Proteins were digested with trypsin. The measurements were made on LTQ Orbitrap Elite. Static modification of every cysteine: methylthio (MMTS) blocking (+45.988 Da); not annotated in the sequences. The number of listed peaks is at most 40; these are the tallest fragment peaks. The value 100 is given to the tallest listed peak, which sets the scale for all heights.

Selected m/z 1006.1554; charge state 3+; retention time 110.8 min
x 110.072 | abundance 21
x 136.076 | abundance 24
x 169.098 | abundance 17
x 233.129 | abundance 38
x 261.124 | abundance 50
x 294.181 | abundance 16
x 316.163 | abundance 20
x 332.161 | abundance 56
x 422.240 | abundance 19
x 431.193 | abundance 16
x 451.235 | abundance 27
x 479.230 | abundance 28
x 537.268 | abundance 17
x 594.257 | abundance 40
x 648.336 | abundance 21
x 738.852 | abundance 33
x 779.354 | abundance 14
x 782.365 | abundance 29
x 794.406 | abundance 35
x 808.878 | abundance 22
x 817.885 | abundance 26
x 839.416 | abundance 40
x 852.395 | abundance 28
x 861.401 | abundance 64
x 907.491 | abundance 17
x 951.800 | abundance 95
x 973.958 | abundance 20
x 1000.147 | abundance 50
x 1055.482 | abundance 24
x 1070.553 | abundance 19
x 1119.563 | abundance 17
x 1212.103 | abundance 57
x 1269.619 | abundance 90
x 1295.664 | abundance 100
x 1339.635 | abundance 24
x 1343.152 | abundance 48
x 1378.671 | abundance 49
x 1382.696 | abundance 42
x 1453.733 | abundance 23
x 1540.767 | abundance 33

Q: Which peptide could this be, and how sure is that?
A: YPAFN[+0.9840]GQFQSVVHSASPGAYIGSIDQFK
Probability correct: 0.98

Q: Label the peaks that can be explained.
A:
110.072 immonium H
136.076 immonium Y
169.098 int PA
233.129 a2
261.124 b2
294.181 y2
332.161 b3
422.240 y3
431.193 int PAFN[+0.9840]
451.235 a4
479.230 b4
537.268 y4
594.257 b5
648.336 y12++
738.852 b13++
782.365 b14++
794.406 y7
808.878 b15-H2O++
817.885 b15++
839.416 y16++
852.395 b16-H2O++
861.401 b16++
907.491 y8
951.800 y27+++
973.958 b19++
1000.147 precursor-H2O+++
1055.482 b20++
1070.553 y9
1119.563 y21++
1212.103 y23++
1269.619 y24++
1295.664 y12
1339.635 b12
1343.152 y25++
1378.671 y26++
1382.696 y13
1453.733 y14
1540.767 y15